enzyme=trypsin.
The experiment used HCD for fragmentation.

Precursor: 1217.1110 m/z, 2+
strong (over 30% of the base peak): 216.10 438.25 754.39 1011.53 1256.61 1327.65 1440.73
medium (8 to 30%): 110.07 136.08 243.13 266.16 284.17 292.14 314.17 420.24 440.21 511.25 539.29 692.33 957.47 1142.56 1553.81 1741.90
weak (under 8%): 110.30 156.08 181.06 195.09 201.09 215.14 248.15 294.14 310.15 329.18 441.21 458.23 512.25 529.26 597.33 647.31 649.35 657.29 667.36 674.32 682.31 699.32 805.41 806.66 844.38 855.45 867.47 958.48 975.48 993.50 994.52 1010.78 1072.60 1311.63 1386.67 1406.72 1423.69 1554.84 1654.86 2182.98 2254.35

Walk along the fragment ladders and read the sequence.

Precursor record: m/z 1217.1110 | charge 2+ | neutral mass 2432.207 Da.

Here is the y series, read from the C-terminus and starting from water plus a proton (19.018):
y2 284.17: +265.15 = a gap (could be H + K, in either order)
y4 438.25: +154.08 = a gap (could be G + P, in either order)
y5 539.29: +101.04 = T
y6 667.36: +128.07 = Q
y7 754.39: +87.03 = S
y8 867.47: +113.08 = L/I
y10 1011.53: +144.06 = a gap (could be G + S, in either order)
y11 1142.56: +131.03 = M
y12 1256.61: +114.05 = N
y13 1327.65: +71.04 = A
y14 1440.73: +113.08 = L/I
y15 1553.81: +113.08 = L/I
y16 1654.86: +101.05 = T
y17 1741.90: +87.04 = S
The last y ion falls 691.31 short of MH+, which corresponds to a gap that this step does not resolve

Stepping through the b ions from the N-terminus, beginning from a proton (1.007):
b2 216.10: +215.09 = a gap (could be N + T, or Q + S, in either order)
b3 329.18: +113.08 = L/I
b4 458.23: +129.05 = E
b5 529.26: +71.03 = A
b6 692.33: +163.07 = Y
b ion 993.50: +301.17 = a gap that this step does not resolve

Partial sequence: <gap 215.09>LEAYSTLLANM<gap 144.06>LSQT<gap 154.08><gap 265.15>. Mass does not tell L from I, so L stands for either.

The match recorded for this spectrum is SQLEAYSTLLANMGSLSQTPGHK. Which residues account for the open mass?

Gap 215.09 -> SQ (215.091)
Gap 144.06 -> GS (144.053)
Gap 154.08 -> PG (154.074)
Gap 265.15 -> HK (265.154)
Its calculated mass is 2432.201 Da, and the precursor gives 2432.207.

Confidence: 99%
Annotation: H immonium at 110.07; Y immonium at 136.08; internal GH at 195.09; internal EA at 201.09; internal TL at 215.14; b2 at 216.10; internal LE at 243.13; y2-H2O at 266.16; y2 at 284.17; internal PGH at 292.14; internal LEA at 314.17; b3 at 329.18; y4-H2O at 420.24; y4 at 438.25; b4-H2O at 440.21; b4 at 458.23; b5-H2O at 511.25; b5 at 529.26; y5 at 539.29; y6-H2O at 649.35; y6 at 667.36; b6-H2O at 674.32; b6 at 692.33; y7 at 754.39; y8 at 867.47; b9-H2O at 975.48; b9 at 993.50; y10 at 1011.53; y11 at 1142.56; y12 at 1256.61; y13 at 1327.65; y14-NH3 at 1423.69; y14 at 1440.73; y15 at 1553.81; y16 at 1654.86; y17 at 1741.90